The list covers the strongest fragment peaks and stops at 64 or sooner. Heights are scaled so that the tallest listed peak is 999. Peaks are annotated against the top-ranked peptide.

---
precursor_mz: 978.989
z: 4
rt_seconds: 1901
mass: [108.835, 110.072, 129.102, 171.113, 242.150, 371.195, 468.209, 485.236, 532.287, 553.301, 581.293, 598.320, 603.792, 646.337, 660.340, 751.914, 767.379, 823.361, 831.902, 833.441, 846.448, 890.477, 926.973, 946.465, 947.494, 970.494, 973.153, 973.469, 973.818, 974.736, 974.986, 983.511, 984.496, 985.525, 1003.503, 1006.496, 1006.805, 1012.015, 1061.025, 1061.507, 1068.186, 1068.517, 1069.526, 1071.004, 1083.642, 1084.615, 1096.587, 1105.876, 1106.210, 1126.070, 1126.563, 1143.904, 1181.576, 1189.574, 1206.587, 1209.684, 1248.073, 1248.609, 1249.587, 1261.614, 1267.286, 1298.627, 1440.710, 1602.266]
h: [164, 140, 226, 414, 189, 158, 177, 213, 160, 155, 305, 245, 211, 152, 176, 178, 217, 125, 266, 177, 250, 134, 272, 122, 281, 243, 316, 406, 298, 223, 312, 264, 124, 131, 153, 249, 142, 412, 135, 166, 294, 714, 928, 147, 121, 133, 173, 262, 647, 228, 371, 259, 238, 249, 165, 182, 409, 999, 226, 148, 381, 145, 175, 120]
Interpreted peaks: Imm-H = 110.072 | y1-H2O = 129.102 | b2 = 171.113 | b3 = 242.150 | b4 = 371.195 | b5-NH3 = 468.209 | b5 = 485.236 | y4 = 532.287 | b6-NH3 = 581.293 | b6 = 598.320 | b12^2 = 603.792 | b13^2 = 660.340 | y13^2 = 751.914 | b15^2 = 767.379 | b16^2 = 831.902 | y14^2 = 833.441 | y7 = 846.448 | y15^2 = 890.477 | y16^2 = 947.494 | parent-NH3^4 = 974.736 | parent-NH3^4 M+1 = 974.986 | y8 = 983.511 | y17-NH3^2 = 1003.503 | y17^2 = 1012.015 | y18-NH3^2 = 1061.025 | y28^3 = 1068.186 | y28^3 M+1 = 1068.517 | y18^2 = 1069.526 | y9 = 1096.587 | y29^3 = 1105.876 | y29^3 M+1 = 1106.210 | y19^2 = 1126.070 | y19^2 M+1 = 1126.563 | y31^3 = 1181.576 | b12 = 1206.587 | y10 = 1209.684 | y34^3 = 1267.286
Matches:
1. IGAENLIGEHGDLVDEIDENNYGHVIIHGEKWQAK [99%]
Modified residues: none | Share of listed intensity explained: 62% | Bonds covered: 22 of 34 | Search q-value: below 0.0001 | Organism: Methanococcus maripaludis | Precursor neutral mass: 3911.927 Da | Order taken from the database: G8-D12, V14-D15, G23-V25, G29-K31, W32-K35

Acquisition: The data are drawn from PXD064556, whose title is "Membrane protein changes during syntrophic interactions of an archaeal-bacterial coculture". Organisms in this study: Nitratidesulfovibrio vulgaris str. Hildenborough and Methanococcus maripaludis S2. Conditions of this sample: treatment: monoculture; material: whole cells; medium: CCMA medium, anaerobic, 37 °C; time: stationary phase. Cleaved with trypsin. The mass spectrometer used was Orbitrap Exploris 480, with HCD as the fragmentation method.